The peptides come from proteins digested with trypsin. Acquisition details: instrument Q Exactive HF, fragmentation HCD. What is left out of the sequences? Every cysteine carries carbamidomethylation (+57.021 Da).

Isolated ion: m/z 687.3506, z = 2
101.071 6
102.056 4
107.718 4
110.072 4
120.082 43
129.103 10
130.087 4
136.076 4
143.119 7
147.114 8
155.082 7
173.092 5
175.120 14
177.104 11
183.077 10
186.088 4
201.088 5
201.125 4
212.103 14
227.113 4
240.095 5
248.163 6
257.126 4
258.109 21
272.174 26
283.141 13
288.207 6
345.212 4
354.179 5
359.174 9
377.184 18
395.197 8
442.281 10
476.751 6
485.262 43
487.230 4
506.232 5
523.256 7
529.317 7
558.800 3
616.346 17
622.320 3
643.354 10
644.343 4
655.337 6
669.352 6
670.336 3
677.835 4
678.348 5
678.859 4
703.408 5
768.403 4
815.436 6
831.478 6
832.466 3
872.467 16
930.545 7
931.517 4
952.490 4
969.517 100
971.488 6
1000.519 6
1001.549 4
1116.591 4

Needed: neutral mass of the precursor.
The calculation (m/z − 1.00728) × 2 returns 1372.687 Da.

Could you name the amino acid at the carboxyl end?
Arginine (R)

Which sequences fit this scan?
EAGFPGQASSPLGR, very high

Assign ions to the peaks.
y1 +R 175.120
y4 +PLG 442.281
y5 +S 529.317
y6 +S 616.346
y8 +QA 815.436
y9 +G 872.467
y10 +P 969.517
y10(2+) 485.262
y11 +F 1116.591
y11(2+) 558.800
b2 +EA 201.088
b3 +G 258.109
y10-NH3 952.490
y10-NH3(2+) 476.751
b2-H2O 183.077
b3-H2O 240.095
a1 102.056
a2 173.092
parent-H2O(2+) 678.348
internal PG 155.082
internal PGQ 283.141
internal PGQA 354.179
internal GFPG 359.174
immonium Q 101.071
immonium F 120.082
Further peaks fit a co-eluting peptide: AGGADAVQTVTGGLR (2+, m/z 686.87): b3 186.088, b4 257.126, y2 288.207, y8 831.478, y9 930.545, b11 971.488